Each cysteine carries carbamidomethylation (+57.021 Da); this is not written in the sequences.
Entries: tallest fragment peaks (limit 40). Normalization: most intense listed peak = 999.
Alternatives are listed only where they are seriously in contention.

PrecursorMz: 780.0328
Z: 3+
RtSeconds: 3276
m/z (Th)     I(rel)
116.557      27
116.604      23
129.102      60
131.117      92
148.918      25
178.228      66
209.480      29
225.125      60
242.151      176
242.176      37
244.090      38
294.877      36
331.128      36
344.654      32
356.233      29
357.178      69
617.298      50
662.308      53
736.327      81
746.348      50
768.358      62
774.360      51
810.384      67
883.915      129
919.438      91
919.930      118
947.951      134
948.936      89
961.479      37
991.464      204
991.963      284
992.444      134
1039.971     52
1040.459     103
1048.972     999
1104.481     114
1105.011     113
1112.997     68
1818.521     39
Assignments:
* 662.31 = y6
* 746.35 = y13(2+)
* 810.38 = y14(2+) +Q
* 883.92 = y15(2+) +F
* 919.44 = y16(2+) +A
* 947.95 = y17(2+) +G
* 991.46 = y18(2+) +S
* 1048.97 = y19(2+) +D
* 1113.00 = y20(2+) +Q
* 242.15 = b2 +LQ
* 357.18 = b3 +D
* 1039.97 = y19-H2O(2+)
* 1040.46 = y19-NH3(2+)
* 1104.48 = y20-NH3(2+)
* 225.13 = b2-NH3
* 774.36 = p-NH3(3+)
* 331.13 = internal-QDS
* 991.96 = y18(2+) 13C
Candidate: LQDSGAFQCVARDEVTGEEAR
Reliability: high, 90%
Not ruled out: nothing close
Formula: C95H152N30O37S; Matched intensity: 69%; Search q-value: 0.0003; Measured neutral mass: 2337.077 Da

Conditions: Cleavage enzyme: trypsin. Measured on Orbitrap Fusion Lumos (HCD).